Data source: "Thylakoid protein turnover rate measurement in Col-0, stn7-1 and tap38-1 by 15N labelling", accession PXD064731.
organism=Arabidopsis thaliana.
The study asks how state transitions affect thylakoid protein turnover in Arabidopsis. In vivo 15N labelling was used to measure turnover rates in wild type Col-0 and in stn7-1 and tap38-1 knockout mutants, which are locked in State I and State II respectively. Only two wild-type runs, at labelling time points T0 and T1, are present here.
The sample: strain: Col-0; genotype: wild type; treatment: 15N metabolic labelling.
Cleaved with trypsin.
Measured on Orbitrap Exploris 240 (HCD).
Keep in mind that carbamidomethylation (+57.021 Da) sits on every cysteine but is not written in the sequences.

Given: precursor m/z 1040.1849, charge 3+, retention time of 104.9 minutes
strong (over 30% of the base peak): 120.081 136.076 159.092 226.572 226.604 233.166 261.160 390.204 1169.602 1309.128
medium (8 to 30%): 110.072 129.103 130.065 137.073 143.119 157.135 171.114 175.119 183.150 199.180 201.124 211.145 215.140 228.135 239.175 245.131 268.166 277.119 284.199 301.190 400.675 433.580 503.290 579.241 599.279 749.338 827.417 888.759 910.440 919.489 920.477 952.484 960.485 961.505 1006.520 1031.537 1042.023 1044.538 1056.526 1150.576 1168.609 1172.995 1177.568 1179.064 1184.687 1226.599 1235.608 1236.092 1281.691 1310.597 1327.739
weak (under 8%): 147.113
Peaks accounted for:
ion	m/z
Imm-H	110.072
Imm-F	120.081
Imm-W	159.092
y1+	175.119
a2+	233.166
b2+	261.160
FE internal	277.119
y5++	301.190
b3+	390.204
b4+	503.290
y8+	960.485
y9+	1031.537
y10-H2O+	1150.576
y10+	1168.609
y20++	1177.568
y21-NH3++	1226.599
y11+	1281.691
Interpretation: LFEIFDGWCDNVLDLLHATEEEAILR - 0.90
Modified residues: only the fixed ones; Molecular formula: C141H212N34O44S; Calculated mass: 3117.5117 Da; Matched intensity: 41%; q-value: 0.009; Precursor neutral mass: 3117.533 Da; Residues the ladder does not order: L1-F2, F5-D6, G7-L15, T19-E21, E22-L25